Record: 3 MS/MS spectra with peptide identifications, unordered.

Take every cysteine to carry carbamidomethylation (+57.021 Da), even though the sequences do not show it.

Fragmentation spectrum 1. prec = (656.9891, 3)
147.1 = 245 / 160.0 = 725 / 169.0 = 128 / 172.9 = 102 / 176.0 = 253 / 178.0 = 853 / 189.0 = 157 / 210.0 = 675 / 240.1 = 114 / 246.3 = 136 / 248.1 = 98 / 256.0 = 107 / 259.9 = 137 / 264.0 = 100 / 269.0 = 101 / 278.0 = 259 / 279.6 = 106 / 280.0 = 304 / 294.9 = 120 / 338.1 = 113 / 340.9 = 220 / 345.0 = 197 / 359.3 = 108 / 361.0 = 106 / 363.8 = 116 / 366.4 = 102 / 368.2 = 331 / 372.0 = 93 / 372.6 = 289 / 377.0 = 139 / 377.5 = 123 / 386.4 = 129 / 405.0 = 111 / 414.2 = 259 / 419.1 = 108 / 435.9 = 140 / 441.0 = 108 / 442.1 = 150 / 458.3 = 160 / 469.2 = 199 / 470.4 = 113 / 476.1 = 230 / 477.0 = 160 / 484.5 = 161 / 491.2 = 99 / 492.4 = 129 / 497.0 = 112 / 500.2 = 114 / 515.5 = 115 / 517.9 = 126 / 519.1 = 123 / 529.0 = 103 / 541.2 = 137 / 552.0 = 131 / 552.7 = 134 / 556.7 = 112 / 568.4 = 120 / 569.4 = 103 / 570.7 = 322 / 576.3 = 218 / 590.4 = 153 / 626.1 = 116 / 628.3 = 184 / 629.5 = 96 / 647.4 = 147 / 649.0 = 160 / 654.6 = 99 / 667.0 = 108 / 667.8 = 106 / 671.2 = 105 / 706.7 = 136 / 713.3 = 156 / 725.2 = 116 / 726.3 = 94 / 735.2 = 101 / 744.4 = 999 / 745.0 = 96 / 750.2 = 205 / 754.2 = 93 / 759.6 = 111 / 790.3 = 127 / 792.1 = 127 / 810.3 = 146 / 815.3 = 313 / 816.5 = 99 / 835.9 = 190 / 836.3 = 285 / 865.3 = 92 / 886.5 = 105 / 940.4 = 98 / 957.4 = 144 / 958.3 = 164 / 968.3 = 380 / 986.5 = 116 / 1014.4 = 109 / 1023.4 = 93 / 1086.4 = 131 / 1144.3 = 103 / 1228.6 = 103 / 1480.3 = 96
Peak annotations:
m/z 147.1: y1
m/z 248.1: y2
m/z 576.3: y5
m/z 647.4: y6
m/z 744.4: y7
m/z 815.3: y8
m/z 886.5: y9
m/z 492.4: y10²⁺
m/z 458.3: b9²⁺
m/z 986.5: b10
m/z 359.3: b4 or y3-H2O
Matches:
* EGGDPTKTEAPAAPAAQETK - 99%
Chemical formula: C82H133N23O33
Precursor mass error: +0.9 ppm
Residues the ladder does not order: E1-E9, A16-E18

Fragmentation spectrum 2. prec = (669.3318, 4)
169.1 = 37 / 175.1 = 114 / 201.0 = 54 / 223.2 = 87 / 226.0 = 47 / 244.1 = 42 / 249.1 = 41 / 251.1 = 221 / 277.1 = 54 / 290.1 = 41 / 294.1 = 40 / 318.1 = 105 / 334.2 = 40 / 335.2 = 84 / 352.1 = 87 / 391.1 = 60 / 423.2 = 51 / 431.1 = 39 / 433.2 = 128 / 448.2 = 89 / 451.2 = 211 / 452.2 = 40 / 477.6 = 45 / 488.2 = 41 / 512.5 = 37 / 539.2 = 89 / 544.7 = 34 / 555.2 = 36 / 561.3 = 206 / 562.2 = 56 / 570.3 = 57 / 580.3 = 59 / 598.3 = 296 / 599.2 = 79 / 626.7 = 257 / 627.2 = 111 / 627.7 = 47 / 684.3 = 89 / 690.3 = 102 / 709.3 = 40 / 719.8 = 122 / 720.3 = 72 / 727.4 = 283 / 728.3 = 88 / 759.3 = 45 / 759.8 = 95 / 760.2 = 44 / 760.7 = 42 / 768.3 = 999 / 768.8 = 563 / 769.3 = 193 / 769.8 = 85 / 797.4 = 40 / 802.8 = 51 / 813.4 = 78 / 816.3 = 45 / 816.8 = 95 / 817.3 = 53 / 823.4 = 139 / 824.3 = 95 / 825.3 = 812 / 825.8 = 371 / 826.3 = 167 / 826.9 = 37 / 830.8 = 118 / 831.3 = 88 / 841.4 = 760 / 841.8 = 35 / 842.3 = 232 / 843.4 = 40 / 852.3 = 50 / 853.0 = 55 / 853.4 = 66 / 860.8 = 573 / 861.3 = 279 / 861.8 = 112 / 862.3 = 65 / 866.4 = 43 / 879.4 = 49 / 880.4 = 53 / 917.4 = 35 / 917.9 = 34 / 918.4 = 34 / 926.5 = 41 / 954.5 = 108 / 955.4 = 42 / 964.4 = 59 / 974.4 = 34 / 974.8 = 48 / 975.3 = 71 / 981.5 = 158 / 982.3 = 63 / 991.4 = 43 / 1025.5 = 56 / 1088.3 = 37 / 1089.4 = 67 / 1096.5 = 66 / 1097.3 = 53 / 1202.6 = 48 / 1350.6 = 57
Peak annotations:
m/z 175.1: y1
m/z 335.2: y2
m/z 448.2: y3
m/z 561.3: y4
m/z 690.3: y5
m/z 853.4: y6
m/z 981.5: y7
m/z 1096.5: y8
m/z 626.7: y9²⁺
m/z 684.3: y10²⁺
m/z 719.8: y11²⁺
m/z 768.3: y12²⁺
m/z 825.3: y13²⁺
m/z 860.8: y14²⁺
m/z 917.4: y15²⁺
m/z 974.4: y16²⁺
m/z 251.1: b2
m/z 352.1: b3
m/z 451.2: b4
m/z 598.3: b5
m/z 727.4: b6
m/z 841.4: b7
m/z 954.5: b8
m/z 1025.5: b9
m/z 318.1: y2-NH3
m/z 431.1: y3-NH3
m/z 964.4: y7-NH3
m/z 1350.6: y10-NH3
m/z 334.2: b3-H2O
m/z 433.2: b4-H2O
m/z 580.3: b5-H2O
m/z 709.3: b6-H2O
m/z 823.4: b7-H2O
m/z 223.2: a2
m/z 452.2: b4 isotope
m/z 562.2: y4 isotope
m/z 599.2: b5 isotope
m/z 728.3: b6 isotope
m/z 955.4: b8 isotope
m/z 982.3: y7 isotope
m/z 1097.3: y8 isotope
Matches:
* HLTVFENLANPADRDQYELLCR - 99%
Chemical formula: C116H180N34O37S
Precursor mass error: +0.4 ppm
Residues the ladder does not order: H1-L2

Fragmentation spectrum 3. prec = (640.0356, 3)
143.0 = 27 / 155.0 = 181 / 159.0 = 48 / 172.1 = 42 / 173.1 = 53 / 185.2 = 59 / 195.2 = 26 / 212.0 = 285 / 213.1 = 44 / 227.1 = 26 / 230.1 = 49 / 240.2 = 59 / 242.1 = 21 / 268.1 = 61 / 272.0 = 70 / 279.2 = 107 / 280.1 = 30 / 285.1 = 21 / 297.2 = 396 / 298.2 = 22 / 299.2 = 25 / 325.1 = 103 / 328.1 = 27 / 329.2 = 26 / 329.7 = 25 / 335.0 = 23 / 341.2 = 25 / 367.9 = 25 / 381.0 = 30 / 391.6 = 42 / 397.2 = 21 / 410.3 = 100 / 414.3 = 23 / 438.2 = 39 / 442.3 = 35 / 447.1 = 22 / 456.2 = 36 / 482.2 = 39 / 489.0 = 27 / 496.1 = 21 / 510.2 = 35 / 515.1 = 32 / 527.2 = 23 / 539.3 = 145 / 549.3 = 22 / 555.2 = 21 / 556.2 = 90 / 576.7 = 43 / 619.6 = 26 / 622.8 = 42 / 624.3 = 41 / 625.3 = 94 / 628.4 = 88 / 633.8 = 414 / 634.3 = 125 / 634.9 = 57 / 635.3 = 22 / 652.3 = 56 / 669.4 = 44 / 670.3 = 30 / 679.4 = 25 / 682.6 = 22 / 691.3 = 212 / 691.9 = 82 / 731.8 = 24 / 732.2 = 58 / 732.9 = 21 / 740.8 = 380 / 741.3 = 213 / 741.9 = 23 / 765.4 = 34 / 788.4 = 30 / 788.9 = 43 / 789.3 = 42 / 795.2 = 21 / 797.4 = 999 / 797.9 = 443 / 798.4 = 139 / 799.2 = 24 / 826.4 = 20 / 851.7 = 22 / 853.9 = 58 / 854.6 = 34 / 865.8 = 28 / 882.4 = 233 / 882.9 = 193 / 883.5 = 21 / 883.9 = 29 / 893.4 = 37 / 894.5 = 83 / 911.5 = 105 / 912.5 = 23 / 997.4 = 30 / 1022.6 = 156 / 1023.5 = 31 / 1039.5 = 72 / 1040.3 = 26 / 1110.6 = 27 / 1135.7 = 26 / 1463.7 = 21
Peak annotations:
m/z 272.0: y2
m/z 556.2: y5
m/z 279.2: y5²⁺
m/z 669.4: y6
m/z 911.5: y8
m/z 1039.5: y9
m/z 576.7: y10²⁺
m/z 633.8: y11²⁺
m/z 691.3: y12²⁺
m/z 740.8: y13²⁺
m/z 797.4: y14²⁺
m/z 853.9: y15²⁺
m/z 882.4: y16²⁺
m/z 155.0: b2
m/z 212.0: b3
m/z 325.1: b4
m/z 438.2: b5
m/z 482.2: y4-NH3
m/z 539.3: y5-NH3
m/z 765.4: y7-NH3
m/z 893.4: y8-H2O
m/z 894.5: y8-NH3
m/z 1022.6: y9-NH3
m/z 297.2: a4
m/z 410.3: y3-H2O or a5
m/z 912.5: y8 isotope
m/z 1023.5: y9-NH3 isotope
Matches:
* GPGILVDNIQELIGARPR - 99%
Chemical formula: C84H144N26O25
Precursor mass error: +2.8 ppm
Residues the ladder does not order: G1-P2, E11-L12, G14-R16, P17-R18

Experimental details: Protein digestion was performed with trypsin. Fragmented by HCD. Fragments were measured at unit resolution, so match them within 0.5 m/z.